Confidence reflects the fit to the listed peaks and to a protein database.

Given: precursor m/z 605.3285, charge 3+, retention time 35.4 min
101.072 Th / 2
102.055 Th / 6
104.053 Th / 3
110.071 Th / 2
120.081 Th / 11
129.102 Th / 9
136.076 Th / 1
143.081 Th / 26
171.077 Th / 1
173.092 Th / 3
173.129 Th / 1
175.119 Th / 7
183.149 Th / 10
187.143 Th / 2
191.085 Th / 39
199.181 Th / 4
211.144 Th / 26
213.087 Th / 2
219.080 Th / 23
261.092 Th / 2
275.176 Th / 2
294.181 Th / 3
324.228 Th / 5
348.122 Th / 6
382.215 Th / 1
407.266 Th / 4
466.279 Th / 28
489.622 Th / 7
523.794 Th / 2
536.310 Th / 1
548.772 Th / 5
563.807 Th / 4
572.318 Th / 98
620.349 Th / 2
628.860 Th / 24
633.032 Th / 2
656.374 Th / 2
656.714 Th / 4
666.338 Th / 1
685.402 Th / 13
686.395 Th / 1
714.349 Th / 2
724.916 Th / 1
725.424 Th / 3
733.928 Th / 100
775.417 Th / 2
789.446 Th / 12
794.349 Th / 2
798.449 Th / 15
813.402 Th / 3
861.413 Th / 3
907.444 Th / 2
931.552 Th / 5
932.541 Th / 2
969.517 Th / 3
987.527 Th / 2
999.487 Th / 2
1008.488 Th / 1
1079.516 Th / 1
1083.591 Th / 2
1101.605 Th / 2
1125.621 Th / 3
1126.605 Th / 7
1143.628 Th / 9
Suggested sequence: SMEPLIPDGSLVIMRR (high)
Mods: none; Elemental formula: C78H136N22O23S2; Calculated monoisotopic mass: 1812.9590 Da; Precursor mass error: +2.6 ppm; Cleavages seen: 8 of 15; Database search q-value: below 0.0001; Precursor neutral mass: 1812.964 Da; Order not fixed by the main ion series: S1-M2, G9-R15
Matched peaks:
733.928 → y(13)^2
572.318 → y(10)^2
191.085 → a(2)
466.279 → y(8)^2
211.144 → internal PL
628.860 → y(11)^2
219.080 → b(2)
798.449 → y(14)^2
685.402 → y(12)^2
789.446 → y(14)-H2O^2
183.149 → internal PL-CO
1143.628 → y(10)
489.622 → y(13)^3
1126.605 → y(10)-NH3
175.119 → y(1)
102.055 → E immonium
348.122 → b(3)
324.228 → internal PLI
931.552 → y(8)
563.807 → y(10)-NH3^2
104.053 → M immonium
1125.621 → y(10)-H2O
523.794 → y(9)^2
620.349 → y(11)-NH3^2
261.092 → internal ME
213.087 → internal PD
536.310 → internal PLIPD
724.916 → y(13)-H2O^2

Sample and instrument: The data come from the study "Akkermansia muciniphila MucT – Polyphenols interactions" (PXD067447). Material from Akkermansia muciniphila ATCC BAA-835 was analysed. Conditions of this sample: strain: MucT (ATCC BAA-835); material: cells; medium: basal medium; treatment: vehicle control; time: 21 h. The proteins were cleaved with trypsin. Acquisition details: instrument Orbitrap Exploris 480, fragmentation HCD.